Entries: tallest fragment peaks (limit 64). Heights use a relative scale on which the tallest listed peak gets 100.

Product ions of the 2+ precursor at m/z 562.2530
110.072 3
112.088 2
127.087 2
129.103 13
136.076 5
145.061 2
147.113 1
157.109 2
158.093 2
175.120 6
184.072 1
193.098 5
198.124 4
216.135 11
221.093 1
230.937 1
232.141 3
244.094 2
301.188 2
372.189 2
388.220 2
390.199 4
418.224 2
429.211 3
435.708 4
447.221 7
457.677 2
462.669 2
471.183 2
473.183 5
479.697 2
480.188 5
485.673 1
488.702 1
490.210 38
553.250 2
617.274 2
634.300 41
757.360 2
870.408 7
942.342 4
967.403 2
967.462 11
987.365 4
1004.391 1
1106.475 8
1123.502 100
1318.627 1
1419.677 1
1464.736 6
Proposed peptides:
1) RSMDPSC[Propionamide]TR, less likely, 35%
Interpreted peaks:
112.088: imm(R-NH3)
157.109: y1-H2O
158.093: y1-NH3
175.120: y1
473.183: b4-NH3
490.210: b4
553.250: prec-H2O(2+)
617.274: y5-NH3
634.300: y5
967.403: y8
1123.502: prec

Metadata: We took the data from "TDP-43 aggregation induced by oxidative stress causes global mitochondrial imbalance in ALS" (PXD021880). The sample was sourced from Mus musculus. Proteolysis: trypsin. Instrument | Q Exactive HF. Multiply charged fragments may be listed at their singly charged m/z, since the data were charge-deconvoluted.